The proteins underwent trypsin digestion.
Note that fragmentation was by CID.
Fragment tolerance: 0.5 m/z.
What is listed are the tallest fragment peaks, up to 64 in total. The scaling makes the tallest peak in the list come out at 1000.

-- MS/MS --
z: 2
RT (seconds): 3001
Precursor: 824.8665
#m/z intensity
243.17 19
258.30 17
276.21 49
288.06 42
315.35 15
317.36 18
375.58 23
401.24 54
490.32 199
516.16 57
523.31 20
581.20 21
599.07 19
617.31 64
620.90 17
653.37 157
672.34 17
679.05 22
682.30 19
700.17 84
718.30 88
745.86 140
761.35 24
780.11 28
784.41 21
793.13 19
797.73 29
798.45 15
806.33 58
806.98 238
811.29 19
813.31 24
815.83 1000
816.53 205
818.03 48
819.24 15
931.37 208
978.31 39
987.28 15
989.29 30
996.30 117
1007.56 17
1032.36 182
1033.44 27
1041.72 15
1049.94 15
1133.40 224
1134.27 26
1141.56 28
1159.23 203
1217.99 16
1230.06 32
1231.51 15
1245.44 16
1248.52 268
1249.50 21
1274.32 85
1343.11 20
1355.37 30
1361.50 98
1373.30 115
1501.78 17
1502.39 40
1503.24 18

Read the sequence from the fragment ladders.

The neutral mass calculated from the precursor m/z 824.8665 and charge 2+ is 1647.718 Da.

y series (read from the C-terminus; start 19.018, water plus a proton):
y2 276.21: +257.19 = a gap consistent with A + W, or E + K/Q, or R + T
y4 490.32: +214.11 = a gap consistent with D + V, or L/I + T
y5 653.37: +163.05 = Y
y7 931.37: +278.00 = a gap consistent with D + Y, or F + M, or M + M(+15.99)
y8 1032.36: +100.99 = T
y9 1133.40: +101.04 = T
y10 1248.52: +115.12 = D
y11 1361.50: +112.98 = L/I
Going from the last y ion to the whole peptide (MH+): 287.23 = a gap consistent with M + R, or T + W

b series read N-terminus first; origin at a proton (1.007):
b? 288.06: +287.05 = a gap consistent with M + R, or T + W
b? 401.24: +113.18 = L/I
b? 516.16: +114.92 = D
b? 617.31: +101.15 = T
b? 718.30: +100.99 = T
b? 996.30: +278.00 = a gap consistent with D + Y, or F + M, or M + M(+15.99)
b? 1159.23: +162.93 = Y
b? 1274.32: +115.09 = D
b? 1373.30: +98.98 = V
b? 1502.39: +129.09 = E
Subtract the last b ion from the whole peptide (MH+, less water): 128.33 = K/Q

So far the sequence reads <gap 287.05>LDTT<gap 278.00>YDVE(K/Q), with masses in place of the unread parts. Any L could be I.

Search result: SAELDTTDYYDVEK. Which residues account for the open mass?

The gap of 287.05 is SAE, calculated 287.112.
The gap of 278.00 is DY, calculated 278.090.
Peptide mass: 1647.715 Da (calculated).

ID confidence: high, 99%
What each peak is:
y2: 276.21
y4: 490.32
y5: 653.37
y7: 931.37
y8: 1032.36
y9: 1133.40
y10: 1248.52
y11: 1361.50
y12 2+: 745.86
b3: 288.06
b4: 401.24
b5: 516.16
b6: 617.31
b7: 718.30
b9: 996.30
b10: 1159.23
b11: 1274.32
b12: 1373.30
b13: 1502.39
b7-H2O: 700.17
b9-H2O: 978.31
b10-H2O: 1141.56
b12-H2O: 1355.37
prec-H2O 2+: 815.83
y8 iso1: 1033.44
y9 iso1: 1134.27
y10 iso1: 1249.50
b13 iso1: 1503.24